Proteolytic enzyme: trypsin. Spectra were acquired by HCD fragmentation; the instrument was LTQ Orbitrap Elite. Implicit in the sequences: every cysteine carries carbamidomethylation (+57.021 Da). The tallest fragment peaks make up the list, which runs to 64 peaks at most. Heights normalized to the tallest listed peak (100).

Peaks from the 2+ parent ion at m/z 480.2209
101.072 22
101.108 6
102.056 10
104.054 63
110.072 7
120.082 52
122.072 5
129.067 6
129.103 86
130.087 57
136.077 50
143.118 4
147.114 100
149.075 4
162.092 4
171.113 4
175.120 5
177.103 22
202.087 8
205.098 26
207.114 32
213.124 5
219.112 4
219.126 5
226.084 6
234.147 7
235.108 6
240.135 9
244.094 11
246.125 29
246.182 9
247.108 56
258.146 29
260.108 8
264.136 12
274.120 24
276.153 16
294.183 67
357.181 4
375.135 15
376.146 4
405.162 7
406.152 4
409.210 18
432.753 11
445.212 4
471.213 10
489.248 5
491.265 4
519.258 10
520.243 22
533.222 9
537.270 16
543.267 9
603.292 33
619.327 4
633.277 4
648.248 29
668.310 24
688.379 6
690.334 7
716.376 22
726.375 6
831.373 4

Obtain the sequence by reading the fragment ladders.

For precursor m/z 480.2209 and charge 2+: neutral mass 958.427 Da.

y series, read from the C-terminus, starting from water plus a proton (19.018):
y1 147.114: +128.096 = K
y2 294.183: +147.069 = F
y3 409.210: +115.027 = D
y4 537.270: +128.060 = Q
y5 668.310: +131.040 = M
y6 831.373: +163.063 = Y
What is left from the last y ion to MH+: 128.06 = Q

The peptide QYMQDFK is the match, with a theoretical mass of 958.422 Da.

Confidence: confident, 99%
Fragment ions:
147.114: y1
294.183: y2
409.210: y3
537.270: y4
668.310: y5
831.373: y6
129.103: y1-H2O
130.087: y1-NH3
519.258: y4-H2O
520.243: y4-NH3
274.120: b2-H2O
405.162: b3-H2O
533.222: b4-H2O
648.248: b5-H2O
101.072: a1
264.136: a2
471.213: parent-H2O(2+)
244.094: int QD
260.108: int MQ
375.135: int MQD
101.108: Imm-K
104.054: Imm-M
120.082: Imm-F
136.077: Imm-Y